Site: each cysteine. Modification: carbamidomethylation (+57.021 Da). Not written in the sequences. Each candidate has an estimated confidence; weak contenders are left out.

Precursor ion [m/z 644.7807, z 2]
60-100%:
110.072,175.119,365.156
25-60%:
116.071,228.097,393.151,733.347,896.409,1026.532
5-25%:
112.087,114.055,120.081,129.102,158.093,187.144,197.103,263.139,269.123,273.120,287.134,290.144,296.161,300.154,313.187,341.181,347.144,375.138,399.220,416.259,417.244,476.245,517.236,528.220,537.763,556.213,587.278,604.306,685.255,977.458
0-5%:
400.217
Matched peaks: 175.119 y1, 290.144 y2, 476.245 y4, 604.306 y5, 733.347 y6, 896.409 y7, 517.236 y8++, 393.151 b4, 556.213 b5, 685.255 b6, 158.093 y1-NH3, 273.120 y2-NH3, 587.278 y5-NH3, 375.138 b4-H2O, 228.097 a3, 365.156 a4, 528.220 a5, 110.072 immonium H, 112.087 immonium R-NH3
Peptide call: (pyro)-QGSHYEQSVDR (confident)
Calculated mass: 1287.5480 Da
Bonds covered: 7 of 10
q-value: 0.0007
Neutral mass: 1287.547 Da
Order not shown by the fragments: Q1-S3, S8-V9

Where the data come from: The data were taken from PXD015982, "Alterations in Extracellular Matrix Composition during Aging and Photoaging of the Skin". This one is from Homo sapiens. Sample details: material: skin, forearm (sun-exposed); extract: cellular fraction (NaCl/CHAPS). Digestion of the proteins employed trypsin. Source instrument: LTQ Orbitrap Velos.